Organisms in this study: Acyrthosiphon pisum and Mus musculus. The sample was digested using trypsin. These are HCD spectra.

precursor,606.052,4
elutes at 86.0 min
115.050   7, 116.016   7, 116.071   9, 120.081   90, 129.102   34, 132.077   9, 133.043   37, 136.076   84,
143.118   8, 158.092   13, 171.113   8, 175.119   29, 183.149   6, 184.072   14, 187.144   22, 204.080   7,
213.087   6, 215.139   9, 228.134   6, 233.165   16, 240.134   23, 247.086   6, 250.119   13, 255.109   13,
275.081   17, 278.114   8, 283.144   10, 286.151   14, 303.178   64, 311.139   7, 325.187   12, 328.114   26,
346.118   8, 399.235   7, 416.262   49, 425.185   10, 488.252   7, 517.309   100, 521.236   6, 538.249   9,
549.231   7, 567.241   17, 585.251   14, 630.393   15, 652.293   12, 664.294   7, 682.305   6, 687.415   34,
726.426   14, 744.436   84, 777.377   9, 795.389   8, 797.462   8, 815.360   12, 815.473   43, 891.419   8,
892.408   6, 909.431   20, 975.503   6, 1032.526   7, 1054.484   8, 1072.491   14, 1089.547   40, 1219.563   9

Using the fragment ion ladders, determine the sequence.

The uncharged mass of the precursor at m/z 606.052 (4+) is 2420.179 Da.

The y ladder begins at 19.018 (water plus a proton) and is read from the C-terminus:
y1 175.119: +156.101 = R
y ion 303.178: +128.059 = a gap that could be Q, or A + G
y ion 416.262: +113.084 = L/I
y ion 517.309: +101.047 = T
y ion 630.393: +113.084 = L/I
y ion 687.415: +57.022 = G
y ion 744.436: +57.021 = G
y ion 815.473: +71.037 = A
y ion 975.503: +160.030 = C(+57.02)
y ion 1032.526: +57.023 = G
y ion 1089.547: +57.021 = G
Remainder from the last y ion to MH+: 1331.64 = a gap, not read here

b series read N-terminus first; origin at a proton (1.007):
b ion 585.251: +584.244 = a gap, not read here
b ion 682.305: +97.054 = P
b ion 795.389: +113.084 = L/I
b ion 909.431: +114.042 = N
b ion 1072.491: +163.060 = Y
b ion 1219.563: +147.072 = F

Across the two ladders, b 1219.563 to the complement of y 1089.547: 113.08 = L/I

These steps get as far as <gap 584.244>PLNYFLGGC[+57.0215]AGGLTL<gap 128.059>R, leaving the gaps open. Each L may be isoleucine.

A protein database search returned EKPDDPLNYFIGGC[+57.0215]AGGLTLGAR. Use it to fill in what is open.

- EKPDD: calculated 584.244, observed 584.244
- GA: calculated 128.059, observed 128.059
Whole peptide: calculated 2420.179 Da, measured 2420.179.

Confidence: 0.99
Fragment ions: 115.050 = int(GG), 120.081 = immonium F, 133.043 = immonium C(cam), 136.076 = immonium Y, 143.118 = int(IG-CO), 158.092 = y1-NH3, 171.113 = int(IG), 175.119 = y1, 187.144 = int(LT-CO), 213.087 = int(PD), 215.139 = int(LT), 228.134 = int(LN), 240.134 = b2-H2O, 250.119 = int(NY-CO), 275.081 = int(GGC[+57.0215]), 278.114 = int(NY), 283.144 = int(YF-CO), 286.151 = y3-NH3, 303.178 = y3, 311.139 = int(YF), 325.187 = int(PLN), 328.114 = int(PDD), 346.118 = int(GGC[+57.0215]A), 399.235 = y4-NH3, 416.262 = y4, 425.185 = int(NYF), 488.252 = y10²⁺, 517.309 = y5, 538.249 = int(PDDPL), 567.241 = b5-H2O, 585.251 = b5, 630.393 = y6, 652.293 = int(PDDPLN), 664.294 = b6-H2O, 682.305 = b6, 687.415 = y7, 726.426 = y8-H2O, 744.436 = y8, 777.377 = b7-H2O, 795.389 = b7, 797.462 = y9-H2O, 815.473 = y9, 891.419 = b8-H2O, 892.408 = b8-NH3, 909.431 = b8, 975.503 = y10, 1032.526 = y11, 1054.484 = b9-H2O, 1072.491 = b9, 1089.547 = y12, 1219.563 = b10